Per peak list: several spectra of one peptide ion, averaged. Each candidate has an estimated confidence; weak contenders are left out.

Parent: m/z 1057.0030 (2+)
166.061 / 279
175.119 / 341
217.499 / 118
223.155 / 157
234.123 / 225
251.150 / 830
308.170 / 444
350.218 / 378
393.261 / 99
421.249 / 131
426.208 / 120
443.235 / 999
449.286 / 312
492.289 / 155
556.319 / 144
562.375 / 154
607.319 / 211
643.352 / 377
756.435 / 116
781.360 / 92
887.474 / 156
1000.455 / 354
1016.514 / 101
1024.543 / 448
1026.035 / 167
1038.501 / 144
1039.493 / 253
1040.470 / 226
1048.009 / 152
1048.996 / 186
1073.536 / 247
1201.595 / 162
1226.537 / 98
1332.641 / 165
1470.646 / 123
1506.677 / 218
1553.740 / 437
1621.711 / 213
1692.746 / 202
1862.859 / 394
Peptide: IHGLADC[Propionamide]MQGEMISLPGNR
Certainty: 99%
Mods: propionamide on C7
Elemental formula: C87H145N27O28S3
Theoretical neutral mass: 2111.9915 Da
Peak identities:
175.12 → y1
223.16 → a2
251.15 → b2
308.17 → b3
393.26 → a4
421.25 → b4
426.21 → y4-NH3
443.24 → y4
492.29 → b5
556.32 → y5
607.32 → b6
643.35 → y6
756.44 → y7
781.36 → b7
887.47 → y8
1000.46 → y18²⁺
1016.51 → y9
1040.47 → b9
1048.01 → prec-H2O²⁺
1073.54 → y10
1201.60 → y11
1226.54 → b11
1332.64 → y12
1470.65 → b13
1506.68 → y13
1621.71 → y14
1692.75 → y15
1862.86 → y17

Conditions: Organism of origin: Escherichia coli. The fragmentation method was HCD.